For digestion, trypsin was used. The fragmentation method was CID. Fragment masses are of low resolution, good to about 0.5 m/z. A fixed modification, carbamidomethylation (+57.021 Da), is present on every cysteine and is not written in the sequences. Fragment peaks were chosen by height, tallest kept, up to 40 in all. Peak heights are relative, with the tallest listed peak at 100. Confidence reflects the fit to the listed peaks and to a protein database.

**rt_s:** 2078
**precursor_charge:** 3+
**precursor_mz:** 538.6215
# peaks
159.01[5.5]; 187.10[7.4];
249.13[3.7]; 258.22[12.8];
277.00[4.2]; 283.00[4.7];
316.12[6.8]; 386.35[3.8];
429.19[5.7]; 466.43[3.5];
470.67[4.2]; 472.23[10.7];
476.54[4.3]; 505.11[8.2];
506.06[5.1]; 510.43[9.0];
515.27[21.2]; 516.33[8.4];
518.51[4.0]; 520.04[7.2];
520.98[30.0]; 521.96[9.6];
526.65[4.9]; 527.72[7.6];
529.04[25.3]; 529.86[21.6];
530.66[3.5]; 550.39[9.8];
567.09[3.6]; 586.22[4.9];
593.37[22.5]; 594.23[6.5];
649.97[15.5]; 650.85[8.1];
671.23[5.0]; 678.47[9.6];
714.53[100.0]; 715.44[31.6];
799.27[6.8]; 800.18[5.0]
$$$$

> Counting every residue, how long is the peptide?
16 amino acid residues.

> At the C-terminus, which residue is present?
Arginine, written R.

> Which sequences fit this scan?
SVEILEGDGKAPGSVR
Conf.: 0.99

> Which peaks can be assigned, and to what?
[(714.53, "y(14)++ or y(7)"), (593.37, "y(12)++"), (515.27, "y(5)"), (649.97, "y(13)++"), (258.22, "y(5)++ or y(8)+++"), (472.23, "y(10)++"), (550.39, "b(11)++"), (516.33, "y(5) iso1"), (527.72, "y(11)-H2O++"), (187.10, "b(2)"), (316.12, "b(3)"), (429.19, "b(4)"), (159.01, "a(2)"), (586.22, "y(6)"), (386.35, "y(8)++")]

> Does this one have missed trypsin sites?
1 found, after K10.

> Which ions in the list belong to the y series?
y5, y6, y8, y10, y12 and y13.

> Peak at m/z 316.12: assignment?
Peak m/z 316.12 -> b(3): the first 3 residues (SVE), charge 1+.